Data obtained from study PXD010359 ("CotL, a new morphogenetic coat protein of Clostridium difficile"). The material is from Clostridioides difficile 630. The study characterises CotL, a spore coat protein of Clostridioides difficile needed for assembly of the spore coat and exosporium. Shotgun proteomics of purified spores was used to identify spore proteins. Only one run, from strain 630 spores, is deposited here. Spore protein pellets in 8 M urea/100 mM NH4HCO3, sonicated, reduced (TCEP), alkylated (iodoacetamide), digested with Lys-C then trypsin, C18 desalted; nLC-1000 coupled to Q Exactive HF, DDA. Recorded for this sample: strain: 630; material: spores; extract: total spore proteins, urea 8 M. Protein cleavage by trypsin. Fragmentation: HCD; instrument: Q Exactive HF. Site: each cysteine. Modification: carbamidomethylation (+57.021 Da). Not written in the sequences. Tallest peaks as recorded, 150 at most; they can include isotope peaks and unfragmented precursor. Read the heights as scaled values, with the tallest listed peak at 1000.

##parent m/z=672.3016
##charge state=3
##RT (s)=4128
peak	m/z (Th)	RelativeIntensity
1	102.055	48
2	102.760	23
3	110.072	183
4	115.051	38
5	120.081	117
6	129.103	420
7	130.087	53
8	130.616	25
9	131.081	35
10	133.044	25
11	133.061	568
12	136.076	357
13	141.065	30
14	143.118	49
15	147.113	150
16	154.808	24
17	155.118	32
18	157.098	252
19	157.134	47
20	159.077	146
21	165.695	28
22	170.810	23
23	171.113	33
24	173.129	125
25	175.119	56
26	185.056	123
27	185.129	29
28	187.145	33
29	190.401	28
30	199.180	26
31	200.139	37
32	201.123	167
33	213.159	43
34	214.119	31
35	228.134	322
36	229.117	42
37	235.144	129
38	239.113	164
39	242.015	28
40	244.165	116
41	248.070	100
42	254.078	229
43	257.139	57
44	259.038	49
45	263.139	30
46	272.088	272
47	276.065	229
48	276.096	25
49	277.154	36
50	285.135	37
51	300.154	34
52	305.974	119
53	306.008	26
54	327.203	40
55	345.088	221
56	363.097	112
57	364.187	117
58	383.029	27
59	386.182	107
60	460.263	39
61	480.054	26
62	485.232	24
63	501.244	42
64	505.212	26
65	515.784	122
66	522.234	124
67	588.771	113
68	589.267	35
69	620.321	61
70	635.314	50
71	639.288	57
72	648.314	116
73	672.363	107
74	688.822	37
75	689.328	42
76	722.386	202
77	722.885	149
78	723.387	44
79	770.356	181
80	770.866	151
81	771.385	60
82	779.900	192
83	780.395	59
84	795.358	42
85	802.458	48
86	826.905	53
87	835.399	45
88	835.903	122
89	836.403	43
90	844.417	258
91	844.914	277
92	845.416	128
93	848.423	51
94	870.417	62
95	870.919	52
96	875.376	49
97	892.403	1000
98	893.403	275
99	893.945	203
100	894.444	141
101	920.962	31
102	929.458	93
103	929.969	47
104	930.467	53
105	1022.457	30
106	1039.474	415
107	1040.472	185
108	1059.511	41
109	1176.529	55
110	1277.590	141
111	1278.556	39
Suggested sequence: DCSIYVTHFPCLNCTK [near certain]
Calculated monoisotopic mass: 2013.8747 Da; Cleavages seen: 12 of 15; From protein: dCMP deaminase (CD630_18990, Q187L0); Protein positions: 94-109; Neutral mass: 2013.883 Da; Order not shown by the fragments: D1-C2, N13-T15
Peak assignments: 892.403: y7; 129.103: y1-18; 1039.474: y8; 136.076: immonium Y; 893.403: y7+i; 276.065: b2; 345.088: b3-18; 1040.472: y8+i; 110.072: immonium H; 770.356: y12(2+); 147.113: y1; 1277.590: y10; 522.234: y4; 120.081: immonium F; 364.187: SIY internal; 588.771: y9(2+); 363.097: b3; 386.182: THF internal; 248.070: a2; 870.417: y14(2+); 639.288: y10(2+); 1176.529: y9; 130.087: y1-17; 826.905: y13(2+); 870.919: y14(2+)+i; 635.314: y5; 875.376: y7-17; 501.244: YVTH internal; 689.328: y11(2+)+i; 795.358: y6; 688.822: y11(2+); 1022.457: y8-17; 505.212: y4-17; 133.044: immonium C(cam)